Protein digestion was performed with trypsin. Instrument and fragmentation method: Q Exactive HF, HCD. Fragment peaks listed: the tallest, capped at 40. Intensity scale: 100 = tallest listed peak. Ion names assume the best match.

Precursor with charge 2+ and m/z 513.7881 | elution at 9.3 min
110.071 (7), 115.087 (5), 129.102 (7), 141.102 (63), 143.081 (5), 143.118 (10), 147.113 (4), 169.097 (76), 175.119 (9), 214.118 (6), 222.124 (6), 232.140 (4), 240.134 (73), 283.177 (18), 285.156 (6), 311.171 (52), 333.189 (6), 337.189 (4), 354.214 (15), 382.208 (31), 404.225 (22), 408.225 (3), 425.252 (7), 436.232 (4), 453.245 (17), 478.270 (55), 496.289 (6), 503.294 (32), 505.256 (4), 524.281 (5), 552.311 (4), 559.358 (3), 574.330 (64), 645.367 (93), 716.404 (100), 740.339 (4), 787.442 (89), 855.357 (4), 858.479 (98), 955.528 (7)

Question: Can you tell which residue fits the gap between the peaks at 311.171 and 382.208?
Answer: It works out to 71.037, which fits alanine (A) (residue mass 71.037).

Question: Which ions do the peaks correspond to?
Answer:
ion	m/z
internal AA-CO	115.087
a2+	141.102
internal AA	143.081
b2+	169.097
y1+	175.119
internal AAA	214.118
b3-H2O+	222.124
y2+	232.140
b3+	240.134
a4+	283.177
internal AAAA	285.156
b4+	311.171
y3+	333.189
a5+	354.214
b5+	382.208
y4+	404.225
a6+	425.252
b6+	453.245
y11++	478.270
a7+	496.289
y5+	503.294
b7+	524.281
y6+	574.330
y7+	645.367
y8+	716.404
y9+	787.442
y10+	858.479
y11+	955.528

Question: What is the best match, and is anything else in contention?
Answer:
1) APAAAAAVATGR, probability 99%

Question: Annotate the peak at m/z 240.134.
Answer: The peak at m/z 240.134 comes from b3+, that is, the first 3 residues (APA), charge 1+.

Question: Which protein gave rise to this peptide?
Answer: ATP synthase subunit beta (atp5f1b, A0A8D3C1A9), residues 85 to 96 (not unique: other genes encoding it, 1).